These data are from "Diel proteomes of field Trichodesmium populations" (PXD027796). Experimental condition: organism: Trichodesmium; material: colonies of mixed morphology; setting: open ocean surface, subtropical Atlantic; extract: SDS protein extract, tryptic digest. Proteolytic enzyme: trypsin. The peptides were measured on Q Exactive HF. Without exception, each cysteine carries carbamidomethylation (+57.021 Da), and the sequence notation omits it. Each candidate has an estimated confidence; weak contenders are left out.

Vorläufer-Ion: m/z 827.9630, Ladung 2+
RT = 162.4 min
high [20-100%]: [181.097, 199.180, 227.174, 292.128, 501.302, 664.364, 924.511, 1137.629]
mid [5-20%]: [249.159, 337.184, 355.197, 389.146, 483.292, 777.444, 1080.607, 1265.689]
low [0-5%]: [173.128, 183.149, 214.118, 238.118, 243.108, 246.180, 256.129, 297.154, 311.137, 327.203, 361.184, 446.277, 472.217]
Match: ILYQGGVFLYPGTVK
Reliability: 99%
Next best: none close
PTMs: none | Formula: C81H123N17O20 | Monoisotopic mass: 1653.9130 Da | Mass error: -1.0 ppm | Share of listed intensity explained: 84% | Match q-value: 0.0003 | Order taken from the database: G6-V7, P11-T13, V14-K15
Annotation: 199.18: a2; 214.12: internal-GGV; 227.17: b2; 238.12: internal-PGT-H2O; 243.11: internal-QGG; 246.18: y2; 256.13: internal-PGT; 292.13: internal-YQ; 355.20: internal-PGTV; 361.18: internal-GGVF; 483.29: y5-H2O; 501.30: y5; 664.36: y6; 777.44: y7; 924.51: y8; 1080.61: y10; 1137.63: y11; 1265.69: y12